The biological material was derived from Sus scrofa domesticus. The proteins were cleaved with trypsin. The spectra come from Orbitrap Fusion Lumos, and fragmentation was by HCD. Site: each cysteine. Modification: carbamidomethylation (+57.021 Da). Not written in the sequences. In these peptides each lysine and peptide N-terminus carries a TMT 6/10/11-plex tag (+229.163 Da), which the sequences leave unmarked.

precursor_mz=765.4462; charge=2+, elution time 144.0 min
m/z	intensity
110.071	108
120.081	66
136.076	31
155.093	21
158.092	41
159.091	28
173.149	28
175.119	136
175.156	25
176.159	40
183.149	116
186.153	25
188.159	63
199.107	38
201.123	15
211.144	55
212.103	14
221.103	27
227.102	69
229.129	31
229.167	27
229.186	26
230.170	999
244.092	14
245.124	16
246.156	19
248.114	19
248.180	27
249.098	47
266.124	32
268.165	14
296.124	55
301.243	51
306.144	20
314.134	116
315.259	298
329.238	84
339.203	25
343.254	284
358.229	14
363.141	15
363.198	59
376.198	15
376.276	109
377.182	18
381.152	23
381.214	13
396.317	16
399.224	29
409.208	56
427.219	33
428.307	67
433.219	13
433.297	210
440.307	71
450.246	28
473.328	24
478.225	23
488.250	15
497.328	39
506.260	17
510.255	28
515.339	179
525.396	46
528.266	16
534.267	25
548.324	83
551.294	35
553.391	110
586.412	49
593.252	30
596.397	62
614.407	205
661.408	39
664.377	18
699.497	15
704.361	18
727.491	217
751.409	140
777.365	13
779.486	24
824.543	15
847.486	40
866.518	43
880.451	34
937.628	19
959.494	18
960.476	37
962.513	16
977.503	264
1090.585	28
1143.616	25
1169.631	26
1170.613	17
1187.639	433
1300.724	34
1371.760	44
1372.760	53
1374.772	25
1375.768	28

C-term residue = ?
R = arginine.

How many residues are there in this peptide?
A total of 12 residues.

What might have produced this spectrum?
LPIPESITGFAR [0.99]

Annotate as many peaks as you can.
120.081 imm F | 158.092 y1-NH3 | 175.119 y1 | 229.129 y2-NH3 | 230.170 whole tag | 246.156 y2 | 296.124 int(PES-H2O) | 306.144 int(TGF) | 314.134 int(PES) | 315.259 a1 | 343.254 b1 | 376.198 y3-NH3 | 377.182 int(TGFA) | 427.219 int(IPES) | 433.219 y4-NH3 | 440.307 b2 | 450.246 y4 | 525.396 a3 | 528.266 int(PESIT) | 534.267 y5-NH3 | 551.294 y5 | 553.391 b3 | 664.377 y6 | 751.409 y7 | 779.486 b5 | 866.518 b6 | 880.451 y8 | 959.494 y9-H2O | 960.476 y9-NH3 | 977.503 y9 | 1090.585 y10 | 1169.631 y11-H2O | 1170.613 y11-NH3 | 1187.639 y11

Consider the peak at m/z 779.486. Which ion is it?
For m/z 779.486, the assignment is b5: the first 5 residues (LPIPE), charge 1+.

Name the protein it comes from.
CDGSH iron-sulfur domain-containing protein 2 (CISD2, F1S108), residues 21 to 32.